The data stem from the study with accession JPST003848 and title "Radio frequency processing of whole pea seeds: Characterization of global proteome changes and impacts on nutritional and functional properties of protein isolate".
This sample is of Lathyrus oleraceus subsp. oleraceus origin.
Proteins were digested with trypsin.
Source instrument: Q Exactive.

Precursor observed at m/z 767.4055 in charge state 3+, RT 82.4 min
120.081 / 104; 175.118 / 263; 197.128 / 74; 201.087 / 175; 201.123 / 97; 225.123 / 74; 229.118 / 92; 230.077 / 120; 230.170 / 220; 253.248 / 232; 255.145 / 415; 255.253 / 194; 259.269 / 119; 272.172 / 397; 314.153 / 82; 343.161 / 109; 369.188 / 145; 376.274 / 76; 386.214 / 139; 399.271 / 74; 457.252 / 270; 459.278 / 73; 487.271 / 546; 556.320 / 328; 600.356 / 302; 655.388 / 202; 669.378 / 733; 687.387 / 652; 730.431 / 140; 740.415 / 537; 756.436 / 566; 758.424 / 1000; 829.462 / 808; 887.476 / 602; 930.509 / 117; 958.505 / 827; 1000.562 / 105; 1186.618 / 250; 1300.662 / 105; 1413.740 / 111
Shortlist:
1. (+229.16)-AGELSAAELDNLMTVVANPR, 90%
Modifications: a TMT 6/10/11-plex tag on the N-terminus; Elemental formula: C95[13C]4H167N26[15N]O33S; Cleavages seen: 16 of 19; Observed mass: 2299.195 Da; Order not fixed by the main ion series: A1-E3, L9-D10
Fragment annotation: 175.118 y1; 201.087 AE internal; 201.123 LS internal; 229.118 LD internal; 230.077 DN internal; 230.170 tag ion; 255.145 y2-NH3; 272.172 y2; 343.161 LDN internal; 369.188 y3-NH3; 386.214 y3; 457.252 y4; 459.278 a3; 487.271 b3; 556.320 y5; 600.356 b4; 655.388 y6; 669.378 b5-H2O; 687.387 b5; 730.431 a6; 740.415 b6-H2O; 756.436 y7; 758.424 b6; 829.462 b7; 887.476 y8; 930.509 a8; 958.505 b8; 1000.562 y9; 1186.618 b10; 1300.662 b11; 1413.740 b12